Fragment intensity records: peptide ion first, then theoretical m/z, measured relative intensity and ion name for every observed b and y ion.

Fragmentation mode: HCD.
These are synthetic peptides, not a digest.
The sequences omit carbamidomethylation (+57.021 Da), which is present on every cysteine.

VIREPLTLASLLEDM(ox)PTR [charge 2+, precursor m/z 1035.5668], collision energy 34
175.119	21 [y1],
213.160	9 [b2],
369.261	19 [b3],
373.219	14 [y3],
498.303	26 [b4],
520.255	42 [y4],
635.282	7 [y5],
708.440	5 [b6],
897.987	5 [b16^2],
922.572	5 [b8],
929.491	5 [y16^2],
993.609	5 [b9],
1080.641	5 [b10],
1148.562	5 [y10],
1193.725	5 [b11],
1306.809	5 [b12],
1435.852	12 [b13],
1550.879	100 [b14],
1572.830	7 [y14]

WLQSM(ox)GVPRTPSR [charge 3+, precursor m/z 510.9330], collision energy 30
175.119	6 [y1],
300.171	9 [b2],
357.206	8 [y6^2],
435.251	8 [y8^2],
508.769	4 [y9^2],
552.285	37 [y10^2],
616.314	100 [y11^2],
672.856	58 [y12^2]

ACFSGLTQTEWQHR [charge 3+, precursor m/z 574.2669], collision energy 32
175.119	42 [y1],
232.075	100 [b2],
312.178	36 [y2],
440.236	31 [y3],
492.736	5 [y7^2],
543.260	47 [y8^2],
599.802	10 [y9^2],
626.316	58 [y4],
628.313	41 [y10^2],
636.281	4 [b6],
671.829	76 [y11^2],
745.363	66 [y12^2],
755.358	55 [y5],
825.378	5 [y13^2],
856.406	98 [y6],
984.465	58 [y7],
1085.512	65 [y8],
1255.618	4 [y10]

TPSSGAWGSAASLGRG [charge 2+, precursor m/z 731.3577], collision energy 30
199.108	25 [b2],
232.140	2 [y2],
286.140	10 [b3],
289.162	11 [y3],
373.172	9 [b4],
402.246	6 [y4],
430.193	7 [b5],
481.246	2 [y10^2],
489.278	17 [y5],
501.230	25 [b6],
560.315	15 [y6],
631.352	17 [y7],
680.834	67 [y15^2],
687.310	10 [b7],
693.842	3 [b15^2],
718.384	22 [y8],
744.331	3 [b8],
775.406	100 [y9],
831.363	2 [b9],
902.400	3 [b10],
961.485	76 [y10],
973.437	2 [b11],
1032.522	20 [y11],
1089.544	34 [y12],
1176.576	29 [y13],
1263.608	35 [y14],
1360.660	2 [y15]

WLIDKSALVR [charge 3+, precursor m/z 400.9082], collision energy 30
175.119	21 [y1],
273.174	8 [y5^2],
274.187	23 [y2],
300.171	6 [b2],
337.221	20 [y6^2],
387.271	43 [y3],
394.735	40 [y7^2],
451.277	34 [y8^2],
458.309	51 [y4],
507.819	36 [y9^2],
545.341	100 [y5],
673.436	27 [y6],
788.462	69 [y7],
901.547	5 [y8]

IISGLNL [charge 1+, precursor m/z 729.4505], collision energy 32
132.102	2 [y1],
227.175	43 [b2],
246.145	61 [y2],
314.207	14 [b3],
359.229	7 [y3],
371.229	100 [b4],
416.250	3 [y4],
484.313	17 [b5],
503.282	15 [y5],
598.356	10 [b6],
616.366	6 [y6]

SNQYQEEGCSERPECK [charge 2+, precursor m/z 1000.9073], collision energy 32
202.082	62 [b2],
307.143	48 [y2],
330.141	100 [b3],
493.204	23 [b4],
533.239	57 [y4],
689.340	36 [y5],
836.341	22 [y13^2],
900.370	33 [y14^2],
905.415	34 [y7],
957.391	28 [y15^2],
1122.467	98 [y9],
1251.509	66 [y10],
1380.552	71 [y11],
1468.576	18 [b12],
1508.610	65 [y12],
1671.674	35 [y13]

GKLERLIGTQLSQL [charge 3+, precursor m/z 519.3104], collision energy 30
132.102	31 [y1],
186.124	10 [b2],
260.160	9 [y2],
299.208	2 [b3],
347.193	3 [y3],
405.763	4 [b7^2],
428.250	2 [b4],
434.274	2 [b8^2],
484.798	9 [b9^2],
548.827	100 [b10^2],
584.352	5 [b5],
605.369	50 [b11^2],
648.885	28 [b12^2],
697.436	6 [b6],
712.915	15 [b13^2],
810.520	14 [b7],
867.541	3 [b8],
968.589	4 [b9],
1096.647	8 [b10]

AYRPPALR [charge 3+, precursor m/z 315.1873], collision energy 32
175.119	100 [y1],
288.203	10 [y2],
355.227	15 [y6^2],
359.240	7 [y3],
385.221	11 [b7^2],
391.209	8 [b3],
436.759	15 [y7^2],
456.293	19 [y4],
553.346	29 [y5],
585.314	4 [b5]

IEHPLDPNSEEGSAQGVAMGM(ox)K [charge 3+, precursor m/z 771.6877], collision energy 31
147.113	16 [y1],
243.134	6 [b2],
294.148	9 [y2],
351.170	44 [y3],
353.182	4 [b6^2],
380.193	57 [b3],
419.202	8 [y8^2],
458.730	10 [b8^2],
482.210	39 [y4],
502.246	17 [b9^2],
553.247	66 [y5],
566.767	9 [b10^2],
590.330	16 [b5],
631.288	8 [b11^2],
652.316	15 [y6],
659.799	8 [b12^2],
699.305	5 [y14^2],
703.315	9 [b13^2],
705.357	100 [b6],
709.337	89 [y7],
738.834	3 [b14^2],
802.409	6 [b7],
804.853	3 [y16^2],
831.374	8 [b16^2],
837.396	29 [y8],
908.433	24 [y9],
916.452	28 [b8],
995.465	15 [y10],
1003.484	13 [b9],
1052.486	33 [y11],
1132.527	21 [b10],
1181.529	15 [y12],
1261.570	8 [b11],
1310.572	5 [y13],
1318.591	5 [b12],
1405.623	4 [b13],
1476.660	4 [b14]

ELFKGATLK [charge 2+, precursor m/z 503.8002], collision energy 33
147.113	100 [y1],
243.134	50 [b2],
260.197	32 [y2],
309.203	7 [y6^2],
361.245	11 [y3],
382.737	23 [y7^2],
432.282	6 [y4],
439.279	15 [y8^2],
489.303	72 [y5],
617.398	52 [y6],
646.356	6 [b6],
747.404	10 [b7],
764.466	75 [y7],
860.488	5 [b8],
877.551	3 [y8]

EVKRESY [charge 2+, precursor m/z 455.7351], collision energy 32
182.081	47 [y1],
229.118	4 [b2],
269.113	18 [y2],
321.682	5 [b5^2],
341.680	22 [y5^2],
365.198	85 [b6^2],
391.214	41 [y6^2],
513.314	3 [b4],
554.257	41 [y4],
642.357	6 [b5],
682.352	100 [y5],
729.389	39 [b6],
781.420	9 [y6]

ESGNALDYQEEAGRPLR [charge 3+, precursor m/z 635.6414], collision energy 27
175.119	1 [y1],
217.082	3 [b2],
335.211	2 [y6^2],
385.256	1 [y3],
399.733	1 [y7^2],
459.183	2 [b5],
464.254	3 [y8^2],
528.283	11 [y9^2],
609.815	38 [y10^2],
667.328	100 [y11^2],
723.870	80 [y12^2],
759.389	41 [y13^2],
816.410	7 [y14^2],
844.921	26 [y15^2],
888.437	7 [y16^2]

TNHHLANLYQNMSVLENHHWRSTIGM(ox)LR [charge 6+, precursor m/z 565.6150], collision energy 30
175.119	9 [y1],
337.672	4 [b6^2],
353.157	3 [b3],
394.694	51 [b7^2],
436.214	3 [b11^3],
451.236	100 [b8^2],
470.579	3 [y11^3],
490.216	14 [b4],
492.260	2 [y4],
508.593	3 [y12^3],
532.767	31 [b9^2],
551.607	11 [y13^3],
568.306	51 [y9^2],
589.302	80 [y14^3],
596.797	42 [b10^2],
603.300	15 [b5],
605.344	18 [y5],
622.325	51 [y15^3],
636.835	33 [y10^2],
651.336	95 [y16^3],
653.818	36 [b11^2],
674.337	16 [b6],
695.016	4 [y17^3],
705.365	19 [y11^2],
762.386	21 [y12^2],
788.380	31 [b7],
793.424	4 [y7],
826.907	33 [y13^2],
883.449	48 [y14^2],
901.464	38 [b8],
932.984	5 [y15^2],
976.500	12 [y16^2],
1064.527	15 [b9]